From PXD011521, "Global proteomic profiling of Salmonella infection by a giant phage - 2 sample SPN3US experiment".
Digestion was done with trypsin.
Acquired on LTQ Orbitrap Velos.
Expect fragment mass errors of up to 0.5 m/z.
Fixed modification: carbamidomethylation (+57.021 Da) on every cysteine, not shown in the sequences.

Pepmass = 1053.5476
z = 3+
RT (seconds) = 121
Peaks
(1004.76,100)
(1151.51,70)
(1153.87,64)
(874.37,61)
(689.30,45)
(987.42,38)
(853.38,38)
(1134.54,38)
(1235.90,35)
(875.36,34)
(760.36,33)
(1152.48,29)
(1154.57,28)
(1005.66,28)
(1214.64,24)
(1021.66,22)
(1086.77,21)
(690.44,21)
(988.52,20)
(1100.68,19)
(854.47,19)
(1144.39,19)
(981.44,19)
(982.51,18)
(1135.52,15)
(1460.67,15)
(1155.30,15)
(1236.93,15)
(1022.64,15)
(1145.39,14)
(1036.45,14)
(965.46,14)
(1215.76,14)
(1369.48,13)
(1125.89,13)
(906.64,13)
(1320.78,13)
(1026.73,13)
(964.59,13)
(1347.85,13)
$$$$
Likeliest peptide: FLYDTNVGAGLPVIENLQNLLNAGDELQK
Confidence: very likely
Mods: none | Precursor mass error: -2.7 ppm | Explained intensity: 72% | Cleavages seen: 11 of 28 | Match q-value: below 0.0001 | Measured neutral mass: 3157.621 Da | Order not fixed by the main ion series: F1-V7, G8-A9, G10-L11, P12-V13, E15-Q18, G24-K29
Marked peaks: y(6) = 689.30, y(6) M+1 = 690.44, y(7) = 760.36, b(7) = 853.38, b(7) M+1 = 854.47, y(8) = 874.37, y(8) M+1 = 875.36, y(16)^2+ = 906.64, b(9) = 981.44, y(9) = 987.42, y(9) M+1 = 988.52, y(18)^2+ = 1004.76, b(20)^2+ = 1086.77, y(10) = 1100.68, b(11)-NH3 or b(21)-H2O^2+ = 1134.54, b(11) = 1151.51, b(11) M+1 = 1152.48, y(22)^2+ = 1153.87, y(11) = 1214.64, y(11) M+1 = 1215.76, b(23)^2+ = 1235.90, b(14) = 1460.67